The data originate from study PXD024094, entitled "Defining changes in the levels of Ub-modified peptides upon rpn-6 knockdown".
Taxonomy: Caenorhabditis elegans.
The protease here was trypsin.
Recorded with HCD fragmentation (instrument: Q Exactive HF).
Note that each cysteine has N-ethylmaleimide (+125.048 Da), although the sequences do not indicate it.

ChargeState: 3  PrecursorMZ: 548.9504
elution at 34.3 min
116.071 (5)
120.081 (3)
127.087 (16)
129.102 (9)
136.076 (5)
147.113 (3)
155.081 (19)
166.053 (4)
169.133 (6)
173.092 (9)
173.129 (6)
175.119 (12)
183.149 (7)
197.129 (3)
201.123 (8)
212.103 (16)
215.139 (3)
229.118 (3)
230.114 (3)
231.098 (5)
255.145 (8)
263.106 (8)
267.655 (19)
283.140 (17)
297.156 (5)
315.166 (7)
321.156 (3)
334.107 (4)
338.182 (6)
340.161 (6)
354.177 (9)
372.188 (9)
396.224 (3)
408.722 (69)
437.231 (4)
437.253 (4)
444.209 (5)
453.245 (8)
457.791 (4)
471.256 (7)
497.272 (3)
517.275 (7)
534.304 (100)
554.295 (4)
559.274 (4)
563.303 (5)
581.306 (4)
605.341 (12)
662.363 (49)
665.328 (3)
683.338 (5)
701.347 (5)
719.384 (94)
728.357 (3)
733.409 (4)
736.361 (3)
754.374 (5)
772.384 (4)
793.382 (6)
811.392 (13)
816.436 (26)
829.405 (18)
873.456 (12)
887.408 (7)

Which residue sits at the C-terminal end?
Arginine (R).

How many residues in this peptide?
It has 15 residues.

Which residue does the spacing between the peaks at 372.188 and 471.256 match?
The gap is 99.068, which matches valine (V), residue mass 99.068.

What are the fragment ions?
127.09	internal GP-CO
136.08	immonium Y
155.08	internal GP
169.13	internal PV-CO
173.13	internal VT-CO
175.12	y_1
197.13	internal PV
201.12	internal VT
212.10	internal GPG
231.10	internal TE
267.66	y_4++
283.14	internal AGPG
321.16	y_2-NH3
338.18	y_2
354.18	b_2-H2O
372.19	b_2
408.72	y_8++
437.23	y_9++
437.25	y_3
453.25	b_3-H2O
471.26	b_3
517.28	y_4-NH3
534.30	y_4
554.30	b_4-H2O
605.34	y_5
662.36	y_6
683.34	b_5-H2O
701.35	b_5
719.38	y_7
754.37	b_6-H2O
772.38	b_6
811.39	b_7-H2O
816.44	y_8
829.41	b_7
873.46	y_9

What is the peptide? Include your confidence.
EK(+114.04)VTEAGPGGAPVYR
Probability correct: 99%

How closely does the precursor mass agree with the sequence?
Against the calculated m/z of 548.9495, the error is +1.6 ppm.

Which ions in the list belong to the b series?
b2, b3, b5, b6 and b7.